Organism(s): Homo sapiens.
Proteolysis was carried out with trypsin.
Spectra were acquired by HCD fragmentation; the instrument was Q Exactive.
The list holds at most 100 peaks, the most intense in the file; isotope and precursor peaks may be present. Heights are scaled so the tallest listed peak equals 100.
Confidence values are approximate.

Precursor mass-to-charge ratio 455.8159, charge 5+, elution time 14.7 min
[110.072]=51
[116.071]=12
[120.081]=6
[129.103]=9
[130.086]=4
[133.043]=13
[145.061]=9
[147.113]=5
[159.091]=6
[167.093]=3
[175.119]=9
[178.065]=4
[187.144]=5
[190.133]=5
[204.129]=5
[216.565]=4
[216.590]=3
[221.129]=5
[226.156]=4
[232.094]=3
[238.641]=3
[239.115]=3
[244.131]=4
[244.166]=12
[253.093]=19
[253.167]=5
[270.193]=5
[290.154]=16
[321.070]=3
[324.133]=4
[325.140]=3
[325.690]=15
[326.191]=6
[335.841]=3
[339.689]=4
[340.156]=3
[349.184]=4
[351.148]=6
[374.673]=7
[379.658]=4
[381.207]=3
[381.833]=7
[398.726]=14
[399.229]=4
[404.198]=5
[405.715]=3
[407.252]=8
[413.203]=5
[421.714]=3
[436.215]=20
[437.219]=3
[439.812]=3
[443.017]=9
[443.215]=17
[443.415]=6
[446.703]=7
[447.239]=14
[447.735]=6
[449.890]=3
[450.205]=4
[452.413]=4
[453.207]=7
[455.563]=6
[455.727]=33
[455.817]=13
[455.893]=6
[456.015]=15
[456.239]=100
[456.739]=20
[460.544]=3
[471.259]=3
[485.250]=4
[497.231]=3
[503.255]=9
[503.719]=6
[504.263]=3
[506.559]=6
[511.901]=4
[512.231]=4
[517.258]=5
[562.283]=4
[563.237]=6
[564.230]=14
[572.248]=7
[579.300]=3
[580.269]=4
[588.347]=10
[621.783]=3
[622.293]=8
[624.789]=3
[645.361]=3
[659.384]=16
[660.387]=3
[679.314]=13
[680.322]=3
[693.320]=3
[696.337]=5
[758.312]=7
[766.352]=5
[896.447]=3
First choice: LRHD[Carbamidomethyl]VM[Oxidation]AHVHTFGHC[Carbamidomethyl]C[Carbamidomethyl]PK, probability 70%; else LRH[Carbamidomethyl]DVM[Oxidation]AHVHTFGHC[Carbamidomethyl]C[Carbamidomethyl]PK, probability 20%
The fragments leave the site open.
Source protein: Adenylosuccinate lyase (ADSL, P30566)
Residues: 84-101
Organism: Homo sapiens
Precursor neutral mass: 2274.043 Da
Fragment assignments under the best match:
immonium H 110.072
immonium F 120.081
y1-18 129.103
y1-17 130.086
immonium C(cam) 133.043
y1 147.113
b3^2 204.129
y2-18 226.156
y2 244.166
b2-17 253.167
b2 270.193
b4^2 290.154
b5^2 339.689
y5^2 351.148
y6^2 379.658
y9^3 381.833
y3 404.198
b3 407.252
b6^2 413.203
prec-64^5 443.017
prec-64^5 isotope 443.215
prec-64^5 2nd isotope 443.415
prec-17^5 452.413
prec^5 455.817
prec^5 isotope 456.015
y11^3 460.544
int. VHTF 485.250
y8^2 503.719
b8^2 517.258
b4-17 562.283
y9-18^2 563.237
y4 564.230
y9^2 572.248
b4 579.300
y10^2 621.783
y6 758.312
b7 896.447